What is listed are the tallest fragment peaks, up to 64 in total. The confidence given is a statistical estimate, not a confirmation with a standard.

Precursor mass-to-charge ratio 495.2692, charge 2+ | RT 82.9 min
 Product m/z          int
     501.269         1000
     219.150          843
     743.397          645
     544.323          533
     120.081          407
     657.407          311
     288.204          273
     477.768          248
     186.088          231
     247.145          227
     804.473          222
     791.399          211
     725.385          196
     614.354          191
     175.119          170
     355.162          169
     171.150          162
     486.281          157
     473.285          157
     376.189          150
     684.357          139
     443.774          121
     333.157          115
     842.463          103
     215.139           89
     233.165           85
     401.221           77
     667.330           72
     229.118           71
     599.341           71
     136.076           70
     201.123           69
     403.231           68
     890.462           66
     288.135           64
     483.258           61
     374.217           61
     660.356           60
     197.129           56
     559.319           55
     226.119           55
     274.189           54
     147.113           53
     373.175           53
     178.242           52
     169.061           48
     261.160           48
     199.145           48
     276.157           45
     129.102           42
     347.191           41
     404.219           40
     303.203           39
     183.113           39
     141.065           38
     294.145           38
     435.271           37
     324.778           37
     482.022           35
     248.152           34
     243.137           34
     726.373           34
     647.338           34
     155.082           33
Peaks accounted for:
m/z 147.113: y1 +K
m/z 276.157: y2 +E
m/z 347.191: y3 +A
m/z 404.219: y4 +G
m/z 501.269: y5 +P
m/z 614.354: y6 +L
m/z 743.397: y7 +E
m/z 842.463: y8 +V
m/z 247.145: b2 +FV
m/z 376.189: b3 +E
m/z 129.102: y1-H2O
m/z 483.258: y5-H2O
m/z 725.385: y7-H2O
m/z 726.373: y7-NH3
m/z 219.150: a2
m/z 155.082: int(PG)
m/z 201.123: int(VE-CO)
m/z 215.139: int(EL-CO)
m/z 226.119: int(PGA)
m/z 229.118: int(VE)
m/z 243.137: int(EL)
m/z 355.162: int(PGAE)
m/z 120.081: immonium F
Assignment: FVELPGAEK
ID confidence: near certain
Could also be: none close
Modifications: none | Formula: C46H72N10O14 | Share of listed intensity explained: 51% | Taxon: Caenorhabditis elegans

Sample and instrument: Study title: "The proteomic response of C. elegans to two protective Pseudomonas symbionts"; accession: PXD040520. The biological material was derived from Caenorhabditis elegans. Recorded for this sample: material: whole body; genotype: wild type; treatment: Pseudomonas lurida MYb11; time: 12 h post L4 (young adult); medium: peptone-free medium plates. Proteins were subjected to digestion with trypsin. Acquisition: HCD on Orbitrap Fusion Lumos.